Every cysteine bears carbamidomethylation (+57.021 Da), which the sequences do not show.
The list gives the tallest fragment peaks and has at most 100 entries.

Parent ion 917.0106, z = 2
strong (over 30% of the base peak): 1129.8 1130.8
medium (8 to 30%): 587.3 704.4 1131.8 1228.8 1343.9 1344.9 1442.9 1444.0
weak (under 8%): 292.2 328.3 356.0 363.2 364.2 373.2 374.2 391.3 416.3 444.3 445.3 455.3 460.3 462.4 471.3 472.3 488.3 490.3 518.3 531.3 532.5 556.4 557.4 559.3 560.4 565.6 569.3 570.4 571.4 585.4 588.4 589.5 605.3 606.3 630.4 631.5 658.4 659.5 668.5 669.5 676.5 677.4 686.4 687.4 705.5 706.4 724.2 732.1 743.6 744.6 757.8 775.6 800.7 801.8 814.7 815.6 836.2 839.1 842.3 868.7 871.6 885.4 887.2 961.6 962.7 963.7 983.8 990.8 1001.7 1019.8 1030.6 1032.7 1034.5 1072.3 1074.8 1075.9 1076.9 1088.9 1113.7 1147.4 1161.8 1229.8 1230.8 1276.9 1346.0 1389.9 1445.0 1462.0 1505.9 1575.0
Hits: {"SFGVVDVPQEAFLAILK": "99%"}
Modified residues: none; Molecular formula: C87H137N19O24; Monoisotopic mass: 1832.0084 Da; Mass error: -0.9 ppm; Intensity explained: 65%; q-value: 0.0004; Protein: Elongation factor 4 (lepA, Q9ZHZ8); Location: 576-592; Organism: Mesomycoplasma hyopneumoniae; Residues the ladder does not order: S1-G3, P8-E10, A11-F12, L13-K17
Fragment ions: 1129.8 [y10], 1130.8 [y10 isotope], 1343.9 [y12], 1344.9 [y12 isotope], 1442.9 [y13], 704.4 [b7 or y6], 1444.0 [y13 isotope], 587.3 [b6-H2O], 1228.8 [y11], 605.3 [b6], 1229.8 [y11 isotope], 686.4 [b7-H2O], 490.3 [b5], 363.2 [a4], 472.3 [b5-H2O], 775.6 [y7], 1276.9 [b12], 391.3 [b4], 588.4 [b6-H2O isotope], 606.3 [b6 isotope], 565.6 [y10++], 292.2 [b3]

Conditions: The study covers Mesomycoplasma hyopneumoniae 232 and Mycoplasma feriruminatoris. Recorded for this sample: strain: 232; material: cells; medium: Hayflick medium without glucose with 0.5% sodium pyruvate; time: 48 h growth. Enzymatic digestion was performed using trypsin. The mass spectrometer used was LTQ Orbitrap Velos, with CID as the fragmentation method. Fragment masses are of low resolution, good to about 0.5 m/z.